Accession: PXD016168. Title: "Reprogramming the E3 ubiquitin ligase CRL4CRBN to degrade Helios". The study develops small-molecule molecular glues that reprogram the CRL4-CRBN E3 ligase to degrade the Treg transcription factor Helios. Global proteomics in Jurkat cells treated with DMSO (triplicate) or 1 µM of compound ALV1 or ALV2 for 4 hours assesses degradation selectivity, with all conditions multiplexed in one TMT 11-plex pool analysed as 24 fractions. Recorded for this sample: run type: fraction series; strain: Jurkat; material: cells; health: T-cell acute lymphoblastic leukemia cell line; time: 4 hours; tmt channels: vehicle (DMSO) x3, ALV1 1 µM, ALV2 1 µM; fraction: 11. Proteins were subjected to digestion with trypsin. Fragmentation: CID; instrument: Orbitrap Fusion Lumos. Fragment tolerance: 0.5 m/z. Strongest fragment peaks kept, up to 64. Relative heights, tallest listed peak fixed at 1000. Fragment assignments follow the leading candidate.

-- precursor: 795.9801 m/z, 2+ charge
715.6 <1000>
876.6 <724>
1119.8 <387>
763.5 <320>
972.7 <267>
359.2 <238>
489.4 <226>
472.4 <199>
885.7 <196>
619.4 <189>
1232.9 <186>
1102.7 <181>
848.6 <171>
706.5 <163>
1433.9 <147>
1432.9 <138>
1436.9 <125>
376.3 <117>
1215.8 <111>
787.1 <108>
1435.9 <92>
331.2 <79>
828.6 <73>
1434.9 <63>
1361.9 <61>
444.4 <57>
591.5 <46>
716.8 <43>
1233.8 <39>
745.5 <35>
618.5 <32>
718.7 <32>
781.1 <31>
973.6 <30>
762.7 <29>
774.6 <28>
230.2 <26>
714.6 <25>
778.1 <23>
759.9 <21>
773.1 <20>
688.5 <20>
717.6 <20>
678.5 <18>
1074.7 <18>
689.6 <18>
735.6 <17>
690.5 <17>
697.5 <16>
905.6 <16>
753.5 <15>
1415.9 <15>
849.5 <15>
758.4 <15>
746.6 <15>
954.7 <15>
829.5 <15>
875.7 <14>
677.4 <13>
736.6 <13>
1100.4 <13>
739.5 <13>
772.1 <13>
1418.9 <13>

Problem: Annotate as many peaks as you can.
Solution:
* 376.3 = y1
* 489.4 = y2
* 618.5 = y3
* 715.6 = y4
* 828.6 = y5
* 885.7 = y6
* 972.7 = y7
* 1119.8 = y8
* 1232.9 = y9
* 359.2 = b1
* 472.4 = b2
* 619.4 = b3
* 706.5 = b4
* 763.5 = b5
* 876.6 = b6
* 973.6 = b7
* 1102.7 = b8
* 1215.8 = b9
* 688.5 = b4-H2O
* 745.5 = b5-H2O
* 331.2 = a1
* 444.4 = a2
* 591.5 = a3
* 848.6 = a6
* 787.1 = precursor-H2O++
* 746.6 = b5-H2O isotope
* 829.5 = y5 isotope
* 1233.8 = y9 isotope

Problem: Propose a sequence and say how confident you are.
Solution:
1. (tmt)-EIFSGLPELK(tmt) (confidence 0.99)

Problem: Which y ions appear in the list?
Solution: y1, y2, y3, y4, y5, y6, y7, y8 and y9.